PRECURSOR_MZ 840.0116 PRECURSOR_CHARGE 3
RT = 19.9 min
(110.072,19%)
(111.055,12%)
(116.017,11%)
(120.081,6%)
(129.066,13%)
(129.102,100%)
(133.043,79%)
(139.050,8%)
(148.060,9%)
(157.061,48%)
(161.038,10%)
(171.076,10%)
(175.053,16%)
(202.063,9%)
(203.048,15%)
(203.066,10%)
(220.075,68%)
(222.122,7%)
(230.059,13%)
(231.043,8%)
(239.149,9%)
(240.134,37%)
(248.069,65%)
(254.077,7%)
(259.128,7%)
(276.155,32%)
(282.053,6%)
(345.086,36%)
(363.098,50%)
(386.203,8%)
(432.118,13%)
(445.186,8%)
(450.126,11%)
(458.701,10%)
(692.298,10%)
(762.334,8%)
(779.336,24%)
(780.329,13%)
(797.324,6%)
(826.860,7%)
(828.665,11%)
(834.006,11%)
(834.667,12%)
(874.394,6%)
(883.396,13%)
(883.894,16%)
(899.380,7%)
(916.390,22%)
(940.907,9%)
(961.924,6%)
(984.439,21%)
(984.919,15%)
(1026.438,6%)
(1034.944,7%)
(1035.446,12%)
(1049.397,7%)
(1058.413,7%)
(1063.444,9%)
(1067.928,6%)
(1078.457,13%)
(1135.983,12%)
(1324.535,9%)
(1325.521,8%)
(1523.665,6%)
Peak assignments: 110.072 = imm H, 120.081 = imm F, 133.043 = a_1+, 148.060 = y_1+, 203.066 = internal SD, 220.075 = a_2+, 230.059 = b_2-H2O+, 248.069 = b_2+, 259.128 = y_2-NH3+, 276.155 = y_2+, 345.086 = b_3-H2O+, 363.098 = b_3+, 386.203 = y_3-H2O+, 432.118 = b_4-H2O+, 450.126 = b_4+, 458.701 = y_7++, 692.298 = y_5+, 762.334 = y_12++, 779.336 = y_6+, 826.860 = y_13++, 834.006 = p-H2O+++, 874.394 = y_14-H2O++, 883.396 = y_14++, 883.894 = y_14++ iso1, 899.380 = y_7-NH3+, 916.390 = y_7+, 940.907 = y_15++, 984.439 = y_16++, 1026.438 = y_17-NH3++, 1034.944 = y_17++, 1035.446 = y_17++ iso1, 1049.397 = b_18-NH3++, 1063.444 = y_8+, 1078.457 = y_18++, 1135.983 = y_19++, 1324.535 = y_10+, 1523.665 = y_12+
Proposed peptides:
#1 C[Carbamidomethyl]SDSTSDLEKAC[Carbamidomethyl]TFHSC[Carbamidomethyl]QQKE [0.99]
Mods: carbamidomethylation on C1, carbamidomethylation on C12 and carbamidomethylation on C17; Elemental formula: C99H156N30O41S3; Error: -3.0 ppm; Explained intensity: 62%; Bond coverage: 15 of 20; Neutral mass: 2517.013 Da; Residues whose order the peaks leave open: C1-S2, K10-A11, C12-T13, C17-Q19

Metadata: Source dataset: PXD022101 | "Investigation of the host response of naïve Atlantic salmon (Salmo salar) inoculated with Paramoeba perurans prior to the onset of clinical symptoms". The sample is from Salmo salar. Serum diluted in Tris/SDS buffer, reduced with DTT, FASP clean-up, iodoacetamide alkylation, trypsin digestion, C18 StageTip desalting; 60 min C18 nanoLC gradient, Q Exactive data-dependent top-12 HCD, label-free. Recorded for this sample: material: blood serum. Digestion of the proteins employed trypsin. Spectra were acquired by HCD fragmentation; the instrument was Q Exactive.